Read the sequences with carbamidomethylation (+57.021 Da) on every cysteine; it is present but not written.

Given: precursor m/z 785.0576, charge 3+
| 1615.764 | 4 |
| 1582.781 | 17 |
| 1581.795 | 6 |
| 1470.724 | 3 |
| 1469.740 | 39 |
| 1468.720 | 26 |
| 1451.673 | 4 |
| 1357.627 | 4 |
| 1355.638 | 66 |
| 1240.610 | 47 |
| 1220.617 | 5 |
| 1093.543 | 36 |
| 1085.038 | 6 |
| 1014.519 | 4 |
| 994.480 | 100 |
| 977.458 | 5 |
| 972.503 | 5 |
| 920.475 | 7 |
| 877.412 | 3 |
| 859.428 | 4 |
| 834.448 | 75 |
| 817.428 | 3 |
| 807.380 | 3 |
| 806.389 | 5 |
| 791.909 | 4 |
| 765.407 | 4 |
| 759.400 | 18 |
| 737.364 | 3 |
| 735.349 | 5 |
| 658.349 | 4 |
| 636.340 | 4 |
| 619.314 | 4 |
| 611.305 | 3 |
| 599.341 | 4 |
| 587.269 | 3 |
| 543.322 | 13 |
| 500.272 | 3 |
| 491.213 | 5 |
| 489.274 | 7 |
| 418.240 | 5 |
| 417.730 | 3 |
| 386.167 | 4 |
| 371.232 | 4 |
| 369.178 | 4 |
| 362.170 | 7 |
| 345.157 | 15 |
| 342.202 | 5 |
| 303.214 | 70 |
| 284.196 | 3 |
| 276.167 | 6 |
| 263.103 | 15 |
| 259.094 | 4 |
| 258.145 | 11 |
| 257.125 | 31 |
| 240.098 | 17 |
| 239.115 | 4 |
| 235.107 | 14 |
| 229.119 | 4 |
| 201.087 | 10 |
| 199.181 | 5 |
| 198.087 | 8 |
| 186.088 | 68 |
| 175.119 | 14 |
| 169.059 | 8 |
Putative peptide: NAAEESGLLLDFVCPTFADKR
Confidence: 99%
Mods: only the fixed ones; Molecular formula: C103H161N27O34S; Precursor mass error: +3.8 ppm; Cleavages seen: 15 of 20; Source protein: FAD-binding PCMH-type domain-containing protein (SMACR_08600, A0A8S8ZRG8); Species: Sordaria macrospora; Observed mass: 2352.151 Da
Fragment ions:
175.119 → y1
303.214 → y2
418.240 → y3
489.274 → y4
636.340 → y5
834.448 → y7
417.730 → y7++
994.480 → y8
1093.543 → y9
1240.610 → y10
1355.638 → y11
1468.720 → y12
1581.795 → y13
186.088 → b2
257.125 → b3
386.167 → b4
619.314 → y5-NH3
817.428 → y7-NH3
977.458 → y8-NH3
1451.673 → y12-NH3
169.059 → b2-NH3
239.115 → b3-H2O
240.098 → b3-NH3
201.087 → internal AE
229.119 → internal LD
235.107 → internal DF-CO
258.145 → internal SGL
259.094 → internal EE
263.103 → internal DF
284.196 → internal GLL
342.202 → internal LLD
362.170 → internal DFV

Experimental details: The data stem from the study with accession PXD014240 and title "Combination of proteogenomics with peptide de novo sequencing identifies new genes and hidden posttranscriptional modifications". Species sampled: Sordaria macrospora. Sample conditions: strain: R19027 (wild type); genotype: wild type; genome: PRJNA391581; material: mycelium; time: 7 days; medium: BMM liquid medium; method: trypsin digestion, pH 8. Cleaved with trypsin.